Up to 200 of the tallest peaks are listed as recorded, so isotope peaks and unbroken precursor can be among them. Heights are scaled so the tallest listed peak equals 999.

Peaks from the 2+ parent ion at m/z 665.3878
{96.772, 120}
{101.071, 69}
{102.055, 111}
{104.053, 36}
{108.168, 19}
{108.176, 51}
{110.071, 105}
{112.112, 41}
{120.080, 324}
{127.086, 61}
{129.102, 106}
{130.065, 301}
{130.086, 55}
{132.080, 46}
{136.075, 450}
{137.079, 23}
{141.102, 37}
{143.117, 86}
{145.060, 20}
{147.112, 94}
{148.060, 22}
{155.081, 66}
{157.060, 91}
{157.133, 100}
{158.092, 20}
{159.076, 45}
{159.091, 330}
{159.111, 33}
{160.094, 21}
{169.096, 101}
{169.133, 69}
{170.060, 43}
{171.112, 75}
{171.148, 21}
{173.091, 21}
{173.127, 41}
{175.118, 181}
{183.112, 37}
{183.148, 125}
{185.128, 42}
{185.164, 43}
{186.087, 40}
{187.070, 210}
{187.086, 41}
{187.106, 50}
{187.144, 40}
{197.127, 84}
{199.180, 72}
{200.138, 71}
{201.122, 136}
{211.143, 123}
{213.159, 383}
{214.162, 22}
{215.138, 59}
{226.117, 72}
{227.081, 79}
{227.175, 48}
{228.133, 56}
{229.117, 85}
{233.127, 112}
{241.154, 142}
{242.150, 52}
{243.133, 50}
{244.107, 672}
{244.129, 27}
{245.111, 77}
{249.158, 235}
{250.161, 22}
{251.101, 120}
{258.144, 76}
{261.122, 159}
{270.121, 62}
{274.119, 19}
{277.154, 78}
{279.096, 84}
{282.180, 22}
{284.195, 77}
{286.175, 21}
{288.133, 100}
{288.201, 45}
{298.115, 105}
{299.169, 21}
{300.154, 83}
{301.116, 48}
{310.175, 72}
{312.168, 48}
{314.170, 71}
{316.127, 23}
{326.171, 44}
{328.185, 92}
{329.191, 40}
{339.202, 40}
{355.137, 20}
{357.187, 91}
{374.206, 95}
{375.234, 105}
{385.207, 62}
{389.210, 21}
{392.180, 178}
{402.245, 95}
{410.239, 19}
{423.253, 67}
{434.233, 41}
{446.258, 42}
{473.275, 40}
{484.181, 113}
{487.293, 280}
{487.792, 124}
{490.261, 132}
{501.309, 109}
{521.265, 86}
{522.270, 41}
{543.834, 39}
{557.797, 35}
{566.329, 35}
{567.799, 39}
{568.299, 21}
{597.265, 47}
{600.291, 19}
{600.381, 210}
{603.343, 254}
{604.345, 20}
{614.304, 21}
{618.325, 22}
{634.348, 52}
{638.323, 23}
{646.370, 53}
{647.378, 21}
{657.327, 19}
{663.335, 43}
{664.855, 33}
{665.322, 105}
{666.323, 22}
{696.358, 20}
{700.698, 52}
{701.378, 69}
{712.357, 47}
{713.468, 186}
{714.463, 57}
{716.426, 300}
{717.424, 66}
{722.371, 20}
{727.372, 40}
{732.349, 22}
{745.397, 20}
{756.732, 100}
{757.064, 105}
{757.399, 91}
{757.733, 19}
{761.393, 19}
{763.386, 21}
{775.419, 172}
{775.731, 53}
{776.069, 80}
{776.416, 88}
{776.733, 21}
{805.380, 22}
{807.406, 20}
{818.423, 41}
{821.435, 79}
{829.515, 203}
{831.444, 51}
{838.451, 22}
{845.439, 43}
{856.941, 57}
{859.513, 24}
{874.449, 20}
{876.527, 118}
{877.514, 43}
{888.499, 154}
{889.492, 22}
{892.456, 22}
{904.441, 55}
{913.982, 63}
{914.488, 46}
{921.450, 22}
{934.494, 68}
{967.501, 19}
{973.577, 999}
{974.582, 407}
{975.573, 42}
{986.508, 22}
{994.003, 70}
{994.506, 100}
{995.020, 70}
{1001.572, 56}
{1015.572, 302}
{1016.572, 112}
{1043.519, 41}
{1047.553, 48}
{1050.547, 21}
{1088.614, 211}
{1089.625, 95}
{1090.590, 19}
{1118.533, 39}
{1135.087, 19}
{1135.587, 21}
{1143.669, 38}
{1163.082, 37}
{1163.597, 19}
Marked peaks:
175.118	y1
288.201	y2
402.245	y4
501.309	y5
600.381	y6
713.468	y7
876.527	y8
973.577	y9
487.293	y9^2+
543.834	y10^2+
244.107	b2
357.187	b3
158.092	y1-NH3
228.133	int. GGL
374.206	int. LPY
473.275	int. PYIV
136.075	immonium Y
159.091	immonium W
137.079	immonium Y 13C
160.094	immonium W 13C
245.111	b2 13C
487.792	y9^2+ 13C
974.582	y9 13C
Proposed sequence: WGLPYIVVGGLR 99%
Elemental formula: C65H100N16O14 | Calculated monoisotopic mass: 1328.7605 Da | Mass error: +0.4 ppm | Bond coverage: 9 of 11 | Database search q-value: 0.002 | Neutral mass: 1328.761 Da

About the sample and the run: The digestion used trypsin. Setup: Q Exactive, HCD.